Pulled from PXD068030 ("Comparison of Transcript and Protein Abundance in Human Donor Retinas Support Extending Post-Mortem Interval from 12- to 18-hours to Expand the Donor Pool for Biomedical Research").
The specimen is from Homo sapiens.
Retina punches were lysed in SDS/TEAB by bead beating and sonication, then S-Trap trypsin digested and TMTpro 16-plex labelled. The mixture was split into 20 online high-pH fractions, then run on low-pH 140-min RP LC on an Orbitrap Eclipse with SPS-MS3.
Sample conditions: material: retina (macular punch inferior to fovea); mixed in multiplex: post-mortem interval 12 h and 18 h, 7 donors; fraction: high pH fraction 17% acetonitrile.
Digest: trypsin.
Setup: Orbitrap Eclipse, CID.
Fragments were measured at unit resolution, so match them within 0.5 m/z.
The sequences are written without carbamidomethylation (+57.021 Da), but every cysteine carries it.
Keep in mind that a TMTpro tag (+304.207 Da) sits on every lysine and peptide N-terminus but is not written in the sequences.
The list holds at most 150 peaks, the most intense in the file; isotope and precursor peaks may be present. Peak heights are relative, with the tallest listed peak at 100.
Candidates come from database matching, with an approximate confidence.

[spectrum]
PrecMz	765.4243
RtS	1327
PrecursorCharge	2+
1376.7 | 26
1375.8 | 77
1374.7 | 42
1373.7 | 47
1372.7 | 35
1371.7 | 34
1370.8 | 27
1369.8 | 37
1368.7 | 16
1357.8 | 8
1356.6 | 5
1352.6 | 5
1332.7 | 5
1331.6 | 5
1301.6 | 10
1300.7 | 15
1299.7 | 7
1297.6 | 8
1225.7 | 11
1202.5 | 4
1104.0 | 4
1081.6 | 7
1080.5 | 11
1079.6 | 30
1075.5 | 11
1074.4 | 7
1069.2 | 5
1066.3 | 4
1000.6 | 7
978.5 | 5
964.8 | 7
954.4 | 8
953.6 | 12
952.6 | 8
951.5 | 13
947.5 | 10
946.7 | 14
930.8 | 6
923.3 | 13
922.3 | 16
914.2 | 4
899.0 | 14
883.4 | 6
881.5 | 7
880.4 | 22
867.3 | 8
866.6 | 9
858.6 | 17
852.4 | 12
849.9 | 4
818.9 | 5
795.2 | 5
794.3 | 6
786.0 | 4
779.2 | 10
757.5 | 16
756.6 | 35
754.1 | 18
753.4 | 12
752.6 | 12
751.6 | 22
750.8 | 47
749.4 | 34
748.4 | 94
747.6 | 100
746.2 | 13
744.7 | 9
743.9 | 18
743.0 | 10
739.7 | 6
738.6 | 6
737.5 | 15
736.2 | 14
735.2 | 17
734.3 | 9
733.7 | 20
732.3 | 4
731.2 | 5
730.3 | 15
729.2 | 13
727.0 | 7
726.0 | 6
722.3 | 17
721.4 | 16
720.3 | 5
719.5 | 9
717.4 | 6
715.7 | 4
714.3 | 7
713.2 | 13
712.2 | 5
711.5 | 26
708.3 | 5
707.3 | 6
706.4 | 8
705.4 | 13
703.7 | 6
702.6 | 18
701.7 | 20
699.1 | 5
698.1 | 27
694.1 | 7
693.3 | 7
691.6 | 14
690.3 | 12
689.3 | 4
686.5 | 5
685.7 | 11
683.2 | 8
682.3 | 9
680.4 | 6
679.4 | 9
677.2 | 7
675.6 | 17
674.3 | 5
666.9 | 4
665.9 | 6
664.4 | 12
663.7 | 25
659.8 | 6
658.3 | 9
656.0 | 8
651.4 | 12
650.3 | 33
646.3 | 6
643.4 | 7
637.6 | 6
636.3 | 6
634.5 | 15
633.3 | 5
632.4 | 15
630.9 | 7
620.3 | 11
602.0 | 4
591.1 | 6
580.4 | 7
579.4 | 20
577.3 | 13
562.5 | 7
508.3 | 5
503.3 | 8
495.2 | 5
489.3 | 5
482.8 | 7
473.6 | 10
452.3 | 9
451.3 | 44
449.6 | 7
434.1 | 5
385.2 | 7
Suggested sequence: GSQSSEAQK (prob. 90%)
Modifications: only the fixed ones
Molecular formula: C51[13C]14H110N14[15N]4O23
Monoisotopic mass: 1528.8342 Da
Bonds covered: 5 of 8
Protein: Nucleolar protein 9 (NOP9, Q86U38)
Residues: 228-236
Protein's organism: Homo sapiens
Observed mass: 1528.834 Da
Residues the ladder does not order: G1-Q3, S5-E6
Peak assignments: 451.3: y_1, 579.4: y_2, 650.3: y_3, 866.6: y_5, 953.6: y_6, 577.3: b_3, 664.4: b_4, 880.4: b_6, 951.5: b_7, 1079.6: b_8, 632.4: y_3-H2O, 646.3: b_4-H2O, 756.6: parent-H2O++, 452.3: y_1 M+1, 580.4: y_2 M+1, 633.3: y_3-H2O M+1, 651.4: y_3 M+1, 881.5: b_6 M+1, 952.6: b_7 M+1, 954.4: y_6 M+1, 1080.5: b_8 M+1